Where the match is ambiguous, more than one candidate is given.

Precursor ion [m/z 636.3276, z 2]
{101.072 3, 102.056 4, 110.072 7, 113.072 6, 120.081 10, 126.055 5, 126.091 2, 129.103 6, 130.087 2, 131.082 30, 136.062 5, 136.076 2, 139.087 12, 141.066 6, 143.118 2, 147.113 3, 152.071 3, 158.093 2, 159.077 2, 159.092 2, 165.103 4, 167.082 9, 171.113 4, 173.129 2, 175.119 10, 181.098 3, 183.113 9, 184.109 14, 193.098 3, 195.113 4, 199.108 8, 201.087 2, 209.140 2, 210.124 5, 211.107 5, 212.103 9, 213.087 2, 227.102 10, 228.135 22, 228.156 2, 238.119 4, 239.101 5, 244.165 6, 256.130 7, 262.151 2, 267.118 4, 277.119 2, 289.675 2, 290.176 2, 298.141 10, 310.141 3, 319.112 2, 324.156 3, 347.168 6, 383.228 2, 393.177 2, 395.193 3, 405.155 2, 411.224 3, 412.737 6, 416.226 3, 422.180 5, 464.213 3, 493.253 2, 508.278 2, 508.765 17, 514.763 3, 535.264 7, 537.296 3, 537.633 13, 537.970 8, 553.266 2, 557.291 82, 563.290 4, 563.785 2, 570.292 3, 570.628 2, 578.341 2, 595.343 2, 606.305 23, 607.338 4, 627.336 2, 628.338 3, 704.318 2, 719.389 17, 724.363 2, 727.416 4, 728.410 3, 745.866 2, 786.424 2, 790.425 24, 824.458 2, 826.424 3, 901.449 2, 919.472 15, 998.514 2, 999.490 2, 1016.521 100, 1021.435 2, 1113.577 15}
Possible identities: {"[+57.0215]-TPPEAIALC[+57.0215]SR": "70%", "other": "30%"}
Neutral mass: 1270.641 Da
Fragment ions: 102.056 is imm E, 131.082 is a1, 158.093 is y1-17, 159.077 is b1, 175.119 is y1, 195.113 is int(PP), 199.108 is int(PE-28), 201.087 is int(EA), 227.102 is int(PE), 228.135 is a2, 238.119 is b2-18, 256.130 is b2, 262.151 is y2, 298.141 is int(PEA), 324.156 is int(PPE), 395.193 is int(PPEA), 405.155 is y3-17, 411.224 is int(PEAI), 422.180 is y3, 464.213 is b4-18, 508.278 is int(PPEAI), 508.765 is y9^2, 535.264 is y4, 553.266 is b5, 557.291 is y10^2, 595.343 is int(PEAIAL), 606.305 is y5, 719.389 is y6, 790.425 is y7, 919.472 is y8, 998.514 is y9-18, 999.490 is y9-17, 1016.521 is y9, 1113.577 is y10

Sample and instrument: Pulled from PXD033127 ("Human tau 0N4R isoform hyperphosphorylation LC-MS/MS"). Source organism: Homo sapiens. Sample details: material: recombinant tau 0N4R protein; genotype: wild type tau; treatment: PKA then GSK-3beta phosphorylation. The protein sample was treated with trypsin for digestion. Instrument: Q Exactive.